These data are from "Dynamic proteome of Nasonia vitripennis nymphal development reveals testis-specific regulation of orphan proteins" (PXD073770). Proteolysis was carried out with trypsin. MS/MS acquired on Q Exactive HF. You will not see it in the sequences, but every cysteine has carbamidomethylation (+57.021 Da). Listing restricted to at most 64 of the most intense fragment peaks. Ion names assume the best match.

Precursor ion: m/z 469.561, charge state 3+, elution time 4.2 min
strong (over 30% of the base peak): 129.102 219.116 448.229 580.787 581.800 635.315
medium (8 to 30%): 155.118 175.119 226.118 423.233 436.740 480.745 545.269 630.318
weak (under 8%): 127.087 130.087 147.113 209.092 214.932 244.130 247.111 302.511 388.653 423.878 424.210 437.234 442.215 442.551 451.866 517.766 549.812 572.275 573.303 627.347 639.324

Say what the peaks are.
[(580.79, "y9++"), (219.12, "a2"), (448.23, "parent-CH4SO+++"), (630.32, "y10++"), (545.27, "y8++"), (480.75, "y7++"), (423.23, "y6++"), (175.12, "y1"), (247.11, "b2"), (572.28, "y9-NH3++")]

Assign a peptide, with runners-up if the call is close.
M(+15.99)VAEDRQEKER
Match probability: 0.99

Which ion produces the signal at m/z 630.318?
It is y10++ at m/z 630.318: the last 10 residues (VAEDRQEKER), charge 2+.

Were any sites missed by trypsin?
Count: 2. Location: after R6 and K9.